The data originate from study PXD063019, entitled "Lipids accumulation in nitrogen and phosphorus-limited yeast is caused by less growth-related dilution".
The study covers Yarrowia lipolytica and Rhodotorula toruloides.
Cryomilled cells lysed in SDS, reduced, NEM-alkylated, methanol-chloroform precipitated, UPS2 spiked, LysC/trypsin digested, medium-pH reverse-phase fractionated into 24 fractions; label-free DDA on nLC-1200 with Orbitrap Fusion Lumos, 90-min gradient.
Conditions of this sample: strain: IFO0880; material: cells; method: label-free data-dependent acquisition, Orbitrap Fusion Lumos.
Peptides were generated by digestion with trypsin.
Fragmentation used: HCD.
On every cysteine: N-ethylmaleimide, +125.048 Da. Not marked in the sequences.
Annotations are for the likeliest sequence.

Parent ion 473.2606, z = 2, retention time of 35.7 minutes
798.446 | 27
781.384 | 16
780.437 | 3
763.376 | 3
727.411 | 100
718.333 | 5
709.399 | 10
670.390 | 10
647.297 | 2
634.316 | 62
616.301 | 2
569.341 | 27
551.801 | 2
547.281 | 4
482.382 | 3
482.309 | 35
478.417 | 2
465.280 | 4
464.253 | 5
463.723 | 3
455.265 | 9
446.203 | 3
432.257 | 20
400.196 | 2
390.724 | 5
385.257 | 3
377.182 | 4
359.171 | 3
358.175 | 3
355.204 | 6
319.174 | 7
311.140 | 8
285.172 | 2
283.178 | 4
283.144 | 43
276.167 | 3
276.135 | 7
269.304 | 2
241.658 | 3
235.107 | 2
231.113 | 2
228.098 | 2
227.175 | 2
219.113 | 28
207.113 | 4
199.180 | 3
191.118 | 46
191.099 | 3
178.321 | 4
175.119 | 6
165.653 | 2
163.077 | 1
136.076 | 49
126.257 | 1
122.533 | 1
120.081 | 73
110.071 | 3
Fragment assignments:
* 175.119 = y1
* 385.257 = y3
* 482.309 = y4
* 241.658 = y4^2
* 569.341 = y5
* 285.172 = y5^2
* 670.390 = y6
* 727.411 = y7
* 798.446 = y8
* 219.113 = b2
* 276.135 = b3
* 377.182 = b4
* 465.280 = y4-17
* 276.167 = y5-18^2
* 709.399 = y7-18
* 355.204 = y7-18^2
* 780.437 = y8-18
* 390.724 = y8-18^2
* 359.171 = b4-18
* 446.203 = b5-18
* 191.118 = a2
* 464.253 = parent-18^2
* 120.081 = immonium F
Possible sequences:
1. FAGTSPPLR (almost certain)
Modifications: none | Elemental formula: C43H68N12O12 | Calculated monoisotopic mass: 944.5080 Da | Share of listed intensity explained: 60% | Precursor neutral mass: 944.507 Da